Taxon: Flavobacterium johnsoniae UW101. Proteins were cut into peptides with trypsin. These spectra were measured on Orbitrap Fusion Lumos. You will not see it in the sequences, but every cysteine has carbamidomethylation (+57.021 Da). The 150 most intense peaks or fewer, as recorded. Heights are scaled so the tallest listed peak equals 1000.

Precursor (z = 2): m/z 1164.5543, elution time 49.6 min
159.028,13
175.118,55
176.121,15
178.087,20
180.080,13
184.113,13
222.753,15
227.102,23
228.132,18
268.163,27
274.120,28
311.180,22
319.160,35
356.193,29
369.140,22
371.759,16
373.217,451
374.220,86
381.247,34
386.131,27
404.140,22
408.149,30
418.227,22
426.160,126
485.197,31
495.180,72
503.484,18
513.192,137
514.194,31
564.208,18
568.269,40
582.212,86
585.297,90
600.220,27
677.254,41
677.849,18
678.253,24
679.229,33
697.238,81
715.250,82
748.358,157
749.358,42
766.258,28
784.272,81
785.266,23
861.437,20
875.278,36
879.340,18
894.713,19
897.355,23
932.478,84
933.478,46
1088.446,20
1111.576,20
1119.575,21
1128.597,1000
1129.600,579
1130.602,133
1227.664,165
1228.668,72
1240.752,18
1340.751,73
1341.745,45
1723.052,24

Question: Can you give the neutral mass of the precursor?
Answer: Neutral mass = 2 × (m/z − 1.00728) = 2327.094 Da.

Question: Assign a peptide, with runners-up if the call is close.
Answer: [Gln->pyro-Glu]-QAEGGSSDCLLVPVAIYPDPTR 0.99

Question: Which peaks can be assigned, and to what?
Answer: 1128.597: y10; 1129.600: y10 M+1; 373.217: y3; 1227.664: y11; 748.358: y6; 513.192: b6; 1130.602: y10 M+2; 426.160: b5; 585.297: y5; 582.212: b7-H2O; 374.220: y3 M+1; 932.478: y8; 715.250: b8; 697.238: b8-H2O; 1340.751: y12; 1228.668: y11 M+1; 495.180: b6-H2O; 175.118: y1; 933.478: y8 M+1; 1341.745: y12 M+1; 749.358: y6 M+1; 568.269: y5-NH3; 875.278: b9; 381.247: int. PVAI; 485.197: a6; 514.194: b6 M+1; 408.149: b5-H2O; 356.193: y3-NH3; 274.120: int. CL; 268.163: int. PVA; 600.220: b7; 369.140: b4; 861.437: y7; 1111.576: y10-NH3; 176.121: y1 M+1